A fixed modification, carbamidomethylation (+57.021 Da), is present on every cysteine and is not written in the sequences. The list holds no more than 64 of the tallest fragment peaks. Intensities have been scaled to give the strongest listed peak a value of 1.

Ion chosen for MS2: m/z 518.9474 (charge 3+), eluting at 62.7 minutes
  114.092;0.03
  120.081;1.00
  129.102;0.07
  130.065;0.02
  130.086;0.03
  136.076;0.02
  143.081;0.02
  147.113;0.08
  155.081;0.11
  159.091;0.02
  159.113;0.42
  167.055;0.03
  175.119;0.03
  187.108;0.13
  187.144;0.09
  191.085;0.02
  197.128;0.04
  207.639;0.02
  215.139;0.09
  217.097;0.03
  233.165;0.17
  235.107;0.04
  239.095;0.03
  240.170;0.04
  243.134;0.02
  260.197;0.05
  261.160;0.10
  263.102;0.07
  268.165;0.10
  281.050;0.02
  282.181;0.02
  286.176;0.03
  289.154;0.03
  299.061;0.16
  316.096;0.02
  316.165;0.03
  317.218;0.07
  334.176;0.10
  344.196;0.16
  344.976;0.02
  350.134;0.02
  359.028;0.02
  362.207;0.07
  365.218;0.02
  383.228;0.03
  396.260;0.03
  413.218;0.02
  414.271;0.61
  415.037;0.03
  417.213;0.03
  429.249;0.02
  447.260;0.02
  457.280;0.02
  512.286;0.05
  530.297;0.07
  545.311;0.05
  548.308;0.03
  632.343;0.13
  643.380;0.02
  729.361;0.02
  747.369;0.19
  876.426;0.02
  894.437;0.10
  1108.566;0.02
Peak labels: 147.113 [y1 +K], 260.197 [y2 +L], 317.218 [y3 +G], 159.113 [y3++], 414.271 [y4 +P], 207.639 [y4++], 545.311 [y5 +M], 632.343 [y6 +S], 747.369 [y7 +D], 894.437 [y8 +F], 1108.566 [y10 +TL], 187.108 [b2 +SV], 334.176 [b3 +F], 447.260 [b4 +L], 548.308 [b5 +T], 129.102 [y1-H2O], 130.086 [y1-NH3], 396.260 [y4-H2O], 729.361 [y7-H2O], 876.426 [y8-H2O], 316.165 [b3-H2O], 429.249 [b4-H2O], 530.297 [b5-H2O], 643.380 [b6-H2O], 155.081 [internal PG], 187.144 [internal LT-CO], 197.128 [internal LT-H2O], 215.139 [internal LT], 233.165 [internal FL-CO], 235.107 [internal FD-CO], 261.160 [internal FL], 263.102 [internal FD], 268.165 [internal PGL], 344.196 [internal FLT-H2O], 350.134 [internal FDS], 362.207 [internal FLT], 120.081 [immonium F]
Sequence: SVFLTLFDSMPGLK
Estimated confidence: 99%
Calculated mass: 1553.8164 Da
Intensity explained: 84%
Bond coverage: 12 of 13
Protein: Heme binding protein (VSAL_II1013, B6ESS0)
Species: Aliivibrio salmonicida
Order not fixed by the main ion series: S1-V2

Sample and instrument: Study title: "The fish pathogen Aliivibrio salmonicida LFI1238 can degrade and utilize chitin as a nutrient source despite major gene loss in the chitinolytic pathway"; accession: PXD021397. The sample originates from Aliivibrio salmonicida LFI1238. Proteins were subjected to digestion with trypsin. Instrument used: Q Exactive. Fragmentation used: HCD.